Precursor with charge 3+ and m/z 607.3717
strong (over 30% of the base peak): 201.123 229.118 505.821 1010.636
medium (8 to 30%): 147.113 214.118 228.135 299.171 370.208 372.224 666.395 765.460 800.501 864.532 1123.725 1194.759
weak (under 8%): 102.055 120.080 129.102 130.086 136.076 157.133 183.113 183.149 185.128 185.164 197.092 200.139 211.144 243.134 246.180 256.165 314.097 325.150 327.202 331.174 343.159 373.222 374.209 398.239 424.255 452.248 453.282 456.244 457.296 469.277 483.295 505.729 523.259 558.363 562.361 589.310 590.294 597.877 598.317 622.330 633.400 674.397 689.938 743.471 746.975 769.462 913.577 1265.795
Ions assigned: 102.055 -> imm(E), 129.102 -> y1-H2O, 130.086 -> y1-NH3, 147.113 -> y1, 157.133 -> int(LA-CO), 183.149 -> int(IP-CO), 185.128 -> int(LA), 200.139 -> int(NL-CO), 201.123 -> a2, 211.144 -> int(IP), 214.118 -> int(VN), 228.135 -> int(NL), 229.118 -> b2, 246.180 -> y2, 256.165 -> int(LAA), 299.171 -> int(NLA), 325.150 -> int(EVN-H2O), 327.202 -> int(VNL), 343.159 -> int(EVN), 370.208 -> int(NLAA), 398.239 -> int(VNLA), 453.282 -> int(PLGK(+57.02)), 456.244 -> int(EVNL), 457.296 -> y8^2+, 505.821 -> y9^2+, 558.363 -> y5, 562.361 -> y10^2+, 597.877 -> y11^2+, 633.400 -> y12^2+, 666.395 -> int(PLGK(+57.02)NV), 689.938 -> y13^2+, 743.471 -> y6, 746.975 -> y14^2+, 800.501 -> y7, 913.577 -> y8, 1010.636 -> y9, 1123.725 -> y10, 1194.759 -> y11, 1265.795 -> y12
Candidate peptides:
* VEVNLAAIPLGK(+57.02)NVVVK, probability 90%
Mods: carbamidomethylation on K12
Calculated mass: 1819.0931 Da
Error: +0.1 ppm
Explained intensity: 79%
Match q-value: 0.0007
Protein: Cytochrome b-c1 complex subunit Rieske, mitochondrial (RIP1, P08067)
Order not shown by the fragments: V1-E2, N13-V15

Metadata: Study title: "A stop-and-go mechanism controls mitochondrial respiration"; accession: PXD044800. In terms of species, the sample is from Saccharomyces cerevisiae. Experimental condition: material: mitochondria. Enzyme used for proteolysis: trypsin. Which instrument? Orbitrap Exploris 480.